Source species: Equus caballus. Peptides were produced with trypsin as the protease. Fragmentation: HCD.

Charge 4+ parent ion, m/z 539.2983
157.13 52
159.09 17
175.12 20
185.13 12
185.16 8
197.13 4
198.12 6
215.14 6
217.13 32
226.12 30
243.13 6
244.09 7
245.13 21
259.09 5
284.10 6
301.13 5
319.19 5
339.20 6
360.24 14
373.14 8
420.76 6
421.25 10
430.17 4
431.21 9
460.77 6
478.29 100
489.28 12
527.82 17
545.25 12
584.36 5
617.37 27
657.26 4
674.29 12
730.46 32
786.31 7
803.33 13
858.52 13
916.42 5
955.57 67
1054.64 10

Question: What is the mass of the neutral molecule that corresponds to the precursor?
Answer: First m/z − 1.00728, then × 4: 2153.164 Da.

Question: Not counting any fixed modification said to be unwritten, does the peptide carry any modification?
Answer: No, none to report.

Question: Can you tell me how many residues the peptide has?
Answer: It contains 18 residues.

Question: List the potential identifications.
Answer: ALPFWNEEIVPQIKEGKR (secure)

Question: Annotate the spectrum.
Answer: y1 +R at 175.12 | y3 +GK at 360.24 | y4 +E at 489.28 | y5 +K at 617.37 | y6 +I at 730.46 | y7 +Q at 858.52 | y8 +P at 955.57 | y8^2+ at 478.29 | y8^3+ at 319.19 | y9 +V at 1054.64 | y9^2+ at 527.82 | y10^2+ +I at 584.36 | b2 +AL at 185.13 | y7-H2O^2+ at 420.76 | y7-NH3^2+ at 421.25 | a2 at 157.13 | VP internal at 197.13 | PQ-CO internal at 198.12 | EI-CO internal at 215.14 | PF-CO internal at 217.13 | PQ internal at 226.12 | EI internal at 243.13 | NE internal at 244.09 | PF internal at 245.13 | EE internal at 259.09 | WN internal at 301.13 | PQI internal at 339.20 | NEE internal at 373.14 | WNE internal at 430.17 | PFW internal at 431.21 | PFWN internal at 545.25 | PFWNE internal at 674.29 | PFWNEE internal at 803.33 | immonium W at 159.09

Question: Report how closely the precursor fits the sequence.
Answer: m/z calculated: 539.2981. Resulting error: +0.4 ppm.

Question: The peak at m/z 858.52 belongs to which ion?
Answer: The signal at m/z 858.52 corresponds to y7, namely the last 7 residues (QIKEGKR), charge 1+.